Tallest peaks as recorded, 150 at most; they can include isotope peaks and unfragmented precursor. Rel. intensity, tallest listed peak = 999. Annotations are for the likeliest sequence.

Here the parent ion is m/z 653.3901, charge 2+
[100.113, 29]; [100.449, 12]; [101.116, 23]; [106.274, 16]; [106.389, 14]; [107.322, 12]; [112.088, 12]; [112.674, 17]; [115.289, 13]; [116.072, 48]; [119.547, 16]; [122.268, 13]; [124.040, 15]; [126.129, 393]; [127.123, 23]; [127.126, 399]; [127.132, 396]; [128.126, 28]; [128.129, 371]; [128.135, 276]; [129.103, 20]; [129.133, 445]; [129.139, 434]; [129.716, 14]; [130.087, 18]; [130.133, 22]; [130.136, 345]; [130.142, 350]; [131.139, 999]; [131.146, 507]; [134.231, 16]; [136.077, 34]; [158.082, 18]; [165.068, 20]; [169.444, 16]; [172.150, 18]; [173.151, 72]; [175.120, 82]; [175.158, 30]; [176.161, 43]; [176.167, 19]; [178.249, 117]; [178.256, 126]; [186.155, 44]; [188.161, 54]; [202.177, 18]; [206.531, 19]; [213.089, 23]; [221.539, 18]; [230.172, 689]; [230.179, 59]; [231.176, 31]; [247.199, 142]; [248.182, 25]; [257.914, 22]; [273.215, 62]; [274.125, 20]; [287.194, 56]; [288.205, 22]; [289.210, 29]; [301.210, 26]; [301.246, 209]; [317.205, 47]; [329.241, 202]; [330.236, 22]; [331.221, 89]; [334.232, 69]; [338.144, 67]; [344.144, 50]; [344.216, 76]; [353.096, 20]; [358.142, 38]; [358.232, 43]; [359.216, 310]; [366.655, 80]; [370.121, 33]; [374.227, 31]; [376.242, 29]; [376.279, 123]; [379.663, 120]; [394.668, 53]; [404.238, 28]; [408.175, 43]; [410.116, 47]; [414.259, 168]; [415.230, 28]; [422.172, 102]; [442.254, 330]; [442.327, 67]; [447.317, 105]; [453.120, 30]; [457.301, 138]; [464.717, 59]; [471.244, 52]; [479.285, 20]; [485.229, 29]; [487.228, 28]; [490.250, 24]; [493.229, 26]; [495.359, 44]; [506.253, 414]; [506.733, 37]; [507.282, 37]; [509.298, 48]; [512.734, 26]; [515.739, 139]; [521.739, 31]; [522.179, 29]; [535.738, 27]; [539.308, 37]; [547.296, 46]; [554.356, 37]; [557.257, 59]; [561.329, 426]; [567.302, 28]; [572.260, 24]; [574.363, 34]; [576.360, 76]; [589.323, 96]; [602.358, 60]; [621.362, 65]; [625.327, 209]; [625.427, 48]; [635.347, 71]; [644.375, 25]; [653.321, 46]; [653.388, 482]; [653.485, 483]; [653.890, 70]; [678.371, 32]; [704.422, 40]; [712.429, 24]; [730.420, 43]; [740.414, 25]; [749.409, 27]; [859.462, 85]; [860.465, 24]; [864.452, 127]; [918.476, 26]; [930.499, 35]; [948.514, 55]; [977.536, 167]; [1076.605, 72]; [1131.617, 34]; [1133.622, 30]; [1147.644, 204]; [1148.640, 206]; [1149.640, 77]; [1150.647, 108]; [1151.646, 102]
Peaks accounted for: reporter = 131.14; whole tag = 230.17; reporter = 131.15; parent(2+) = 653.39; reporter = 129.13; reporter = 129.14; reporter = 127.13; reporter = 127.13; reporter = 126.13; reporter = 128.13; reporter = 130.14; reporter = 130.14; reporter = 128.14; a1 = 301.25; b1 = 329.24; y6 = 977.54; y5 = 864.45; y1 = 376.28; y2 = 447.32; b5 = 859.46; y3 = 576.36; parent(2+) isotope = 653.89; b2 = 442.33; b3 = 602.36; b4 = 730.42; y4 = 704.42; b6 = 930.50; a3 = 574.36; whole tag isotope = 231.18; reporter = 128.13; b5 isotope = 860.47; reporter = 127.12; reporter = 130.13
Putative peptide: (+229.16)-VLC(+57.02)QEAK(+229.16)
Posterior probability: 99%
Molecular formula: C51[13C]8H102N12[15N]2O16S; Share of listed intensity explained: 51%; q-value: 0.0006; From protein: GCN5-related N-acetyltransferase (Dhaf_3022, B8FZY4); Taxon: Desulfitobacterium hafniense; Measured neutral mass: 1304.766 Da; Stretches of unproven order: none

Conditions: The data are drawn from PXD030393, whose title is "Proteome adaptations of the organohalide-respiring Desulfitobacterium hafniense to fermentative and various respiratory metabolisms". Sample from Desulfitobacterium hafniense DCB-2. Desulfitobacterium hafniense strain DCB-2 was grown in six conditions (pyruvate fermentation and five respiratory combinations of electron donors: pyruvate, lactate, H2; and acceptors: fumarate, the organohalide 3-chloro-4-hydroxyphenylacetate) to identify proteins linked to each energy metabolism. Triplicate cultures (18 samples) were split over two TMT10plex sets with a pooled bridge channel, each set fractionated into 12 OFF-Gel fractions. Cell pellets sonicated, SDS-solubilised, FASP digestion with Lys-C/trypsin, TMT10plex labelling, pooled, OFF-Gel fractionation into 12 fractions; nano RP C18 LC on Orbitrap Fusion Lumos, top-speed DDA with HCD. Conditions of this sample: strain: DCB-2; material: cells; extract: OFF-Gel peptide fraction; fraction: 06. The digesting enzyme was trypsin. Instrument: Orbitrap Fusion Lumos, HCD.